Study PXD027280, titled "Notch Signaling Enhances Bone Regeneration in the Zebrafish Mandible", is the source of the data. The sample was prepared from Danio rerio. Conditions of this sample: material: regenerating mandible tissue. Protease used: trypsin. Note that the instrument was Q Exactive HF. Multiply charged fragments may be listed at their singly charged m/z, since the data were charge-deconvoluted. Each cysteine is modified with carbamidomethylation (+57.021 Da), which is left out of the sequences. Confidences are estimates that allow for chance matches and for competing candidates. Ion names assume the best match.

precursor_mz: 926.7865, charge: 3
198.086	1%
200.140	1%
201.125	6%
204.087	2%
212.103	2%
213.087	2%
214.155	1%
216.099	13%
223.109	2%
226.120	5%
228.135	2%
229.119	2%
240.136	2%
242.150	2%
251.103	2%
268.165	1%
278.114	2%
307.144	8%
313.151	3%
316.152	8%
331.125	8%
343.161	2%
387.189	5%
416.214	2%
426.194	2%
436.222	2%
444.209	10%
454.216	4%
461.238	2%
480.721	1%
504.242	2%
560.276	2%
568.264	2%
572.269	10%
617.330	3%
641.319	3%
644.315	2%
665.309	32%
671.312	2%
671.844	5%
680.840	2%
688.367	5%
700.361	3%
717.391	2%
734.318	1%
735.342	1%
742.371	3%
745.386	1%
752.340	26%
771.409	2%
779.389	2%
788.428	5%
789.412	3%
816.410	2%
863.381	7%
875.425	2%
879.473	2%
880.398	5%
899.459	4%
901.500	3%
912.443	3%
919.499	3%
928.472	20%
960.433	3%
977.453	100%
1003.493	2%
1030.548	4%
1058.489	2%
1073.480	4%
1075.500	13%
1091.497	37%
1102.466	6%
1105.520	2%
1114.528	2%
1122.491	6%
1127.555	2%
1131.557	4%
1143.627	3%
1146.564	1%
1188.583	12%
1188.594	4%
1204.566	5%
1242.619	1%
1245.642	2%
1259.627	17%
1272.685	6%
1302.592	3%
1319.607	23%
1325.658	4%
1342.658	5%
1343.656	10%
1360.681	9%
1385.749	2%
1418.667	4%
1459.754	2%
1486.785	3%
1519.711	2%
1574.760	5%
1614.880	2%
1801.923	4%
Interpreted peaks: 307.144 = y2+ +CK | 454.216 = y3+ +F | 568.264 = y4+ +N | 665.309 = y5+ +P | 752.340 = y6+ +S | 880.398 = y7+ +Q | 977.453 = y8+ +P | 1091.497 = y9+ +N | 1204.566 = y10+ +I | 1319.607 = y11+ +D | 1418.667 = y12+ +V | 1519.711 = y13+ +T | 216.099 = b2+ +NT | 331.125 = b3+ +D | 444.209 = b4+ +I | 572.269 = b5+ +Q | 700.361 = b6+ +K | 912.443 = b8+ +PD | 1075.500 = b9+ +Y | 1188.594 = b10+ +L | 1259.627 = b11+ +A | 1360.681 = b12+ +T | 680.840 = b12++ | 1459.754 = b13+ +V | 1574.760 = b14+ +D | 1801.923 = b16+ +IN | 734.318 = y6-H2O+ | 863.381 = y7-NH3+ | 960.433 = y8-NH3+ | 480.721 = y8-NH3++ | 1073.480 = y9-H2O+ | 1302.592 = y11-NH3+ | 198.086 = b2-H2O+ | 426.194 = b4-H2O+ | 1058.489 = b9-NH3+ | 1242.619 = b11-NH3+ | 1342.658 = b12-H2O+ | 1343.656 = b12-NH3+ | 671.844 = b12-H2O++ | 779.389 = b14-NH3++ | 416.214 = a4+ | 200.140 = internal-IN-CO | 201.125 = internal-TV | 212.103 = internal-NP | 213.087 = internal-PD | 214.155 = internal-IQ-CO | 226.120 = internal-PQ | 228.135 = internal-IN | 229.119 = internal-DI | 242.150 = internal-IQ | 313.151 = internal-PQS | 316.152 = internal-TVD | 343.161 = internal-DIN | 387.189 = internal-ATVD | 504.242 = internal-KPDY | 560.276 = internal-PDYLA | 671.312 = internal-PQSPNF
Likeliest peptide: NTDIQKPDYLATVDINPQSPNFCK
Match probability: 99%
Close rivals: n/a
Elemental formula: C121H188N32O41S
Calculated monoisotopic mass: 2777.3330 Da
Error: +1.7 ppm
Bonds covered: 20 of 23
Protein's organism: Danio rerio
Observed mass: 2777.338 Da